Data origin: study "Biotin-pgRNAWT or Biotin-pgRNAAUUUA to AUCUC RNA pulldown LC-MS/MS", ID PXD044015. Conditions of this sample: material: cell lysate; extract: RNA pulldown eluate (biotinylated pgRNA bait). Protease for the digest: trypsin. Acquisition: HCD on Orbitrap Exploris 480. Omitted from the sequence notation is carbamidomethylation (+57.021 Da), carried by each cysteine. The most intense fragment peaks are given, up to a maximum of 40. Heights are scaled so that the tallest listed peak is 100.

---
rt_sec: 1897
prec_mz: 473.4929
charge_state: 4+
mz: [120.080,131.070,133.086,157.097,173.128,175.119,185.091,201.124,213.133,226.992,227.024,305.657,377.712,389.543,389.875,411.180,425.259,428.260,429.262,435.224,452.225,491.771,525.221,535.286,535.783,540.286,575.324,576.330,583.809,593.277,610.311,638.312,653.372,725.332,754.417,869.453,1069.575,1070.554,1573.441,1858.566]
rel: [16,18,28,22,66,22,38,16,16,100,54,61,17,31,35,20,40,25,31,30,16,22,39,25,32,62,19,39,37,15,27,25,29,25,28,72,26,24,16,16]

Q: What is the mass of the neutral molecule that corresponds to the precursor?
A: M = (m/z − 1.00728) × 4 = 1889.942 Da.

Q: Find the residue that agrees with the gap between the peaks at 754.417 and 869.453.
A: The difference is 115.036, which corresponds to aspartate (D), residue mass 115.027.

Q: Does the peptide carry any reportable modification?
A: No modifications to list.

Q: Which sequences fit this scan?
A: CLHGGLSPSIDTLDHIR (prob. 99%)

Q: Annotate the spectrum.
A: y1 (175.119) | y3 (425.259) | y3++ (213.133) | y4 (540.286) | y5 (653.372) | y6 (754.417) | y6++ (377.712) | y7 (869.453) | y7++ (435.224) | y8++ (491.771) | y9 (1069.575) | y9++ (535.286) | y10++ (583.809) | y10+++ (389.543) | b3 (411.180) | b5 (525.221) | b6 (638.312) | b7 (725.332) | a6 (610.311) | internal SP-CO (157.097) | internal LS-CO (173.128) | internal SP (185.091) | internal LS (201.124) | y10+++ iso1 (389.875) | y9++ iso1 (535.783)

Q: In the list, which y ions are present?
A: y1, y3, y4, y5, y6, y7, y8, y9 and y10.

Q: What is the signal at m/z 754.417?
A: The peak at m/z 754.417 is the ion y6, which here means the last 6 residues (TLDHIR), charge 1+.

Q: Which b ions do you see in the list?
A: b3, b5, b6 and b7.

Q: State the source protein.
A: Serine/threonine-protein phosphatase 2A catalytic subunit alpha isoform (PPP2CA, P67775), residues 165 to 181; the same sequence is also encoded elsewhere (other genes: 1).